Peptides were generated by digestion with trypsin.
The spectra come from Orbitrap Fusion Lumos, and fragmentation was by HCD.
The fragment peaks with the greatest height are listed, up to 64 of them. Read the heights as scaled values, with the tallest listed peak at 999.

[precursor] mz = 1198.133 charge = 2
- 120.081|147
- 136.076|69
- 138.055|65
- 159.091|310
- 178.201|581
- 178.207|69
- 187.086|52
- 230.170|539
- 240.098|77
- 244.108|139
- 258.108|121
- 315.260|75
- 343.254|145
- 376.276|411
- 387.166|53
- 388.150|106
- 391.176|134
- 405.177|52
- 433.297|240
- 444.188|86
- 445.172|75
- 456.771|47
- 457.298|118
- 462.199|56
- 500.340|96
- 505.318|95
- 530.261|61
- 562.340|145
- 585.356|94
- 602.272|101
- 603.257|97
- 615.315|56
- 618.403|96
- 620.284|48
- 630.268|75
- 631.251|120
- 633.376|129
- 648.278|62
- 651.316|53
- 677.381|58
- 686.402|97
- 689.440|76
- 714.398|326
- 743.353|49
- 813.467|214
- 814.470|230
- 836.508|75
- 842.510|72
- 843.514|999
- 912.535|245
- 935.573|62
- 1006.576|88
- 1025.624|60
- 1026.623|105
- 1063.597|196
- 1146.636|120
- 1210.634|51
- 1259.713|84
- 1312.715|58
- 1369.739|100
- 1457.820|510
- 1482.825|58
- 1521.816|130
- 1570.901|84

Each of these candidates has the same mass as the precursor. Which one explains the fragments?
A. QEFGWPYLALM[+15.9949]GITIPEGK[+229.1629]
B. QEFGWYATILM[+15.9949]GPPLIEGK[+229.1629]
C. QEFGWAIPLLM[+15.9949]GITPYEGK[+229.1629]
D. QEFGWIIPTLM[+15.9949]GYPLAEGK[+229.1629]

Answer: D (QEFGWIIPTLM[+15.9949]GYPLAEGK[+229.1629]).

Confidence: 0.99
Assignments: 376.276 (y1), 433.297 (y2), 562.340 (y3), 633.376 (y4), 843.514 (y6), 1006.576 (y7), 1063.597 (y8), 1210.634 (y9), 1521.816 (y12), 258.108 (b2), 405.177 (b3), 462.199 (b4), 648.278 (b5), 1146.636 (y9-CH4SO), 1259.713 (y10-CH4SO), 1457.820 (y12-CH4SO), 1570.901 (y13-CH4SO), 240.098 (b2-H2O), 387.166 (b3-H2O), 388.150 (b3-NH3), 444.188 (b4-H2O), 445.172 (b4-NH3), 630.268 (b5-H2O), 631.251 (b5-NH3), 743.353 (b6-H2O), 620.284 (a5), 244.108 (internal-GW), 391.176 (internal-FGW), 120.081 (immonium F), 136.076 (immonium Y), 159.091 (immonium W), 230.170 (whole tag)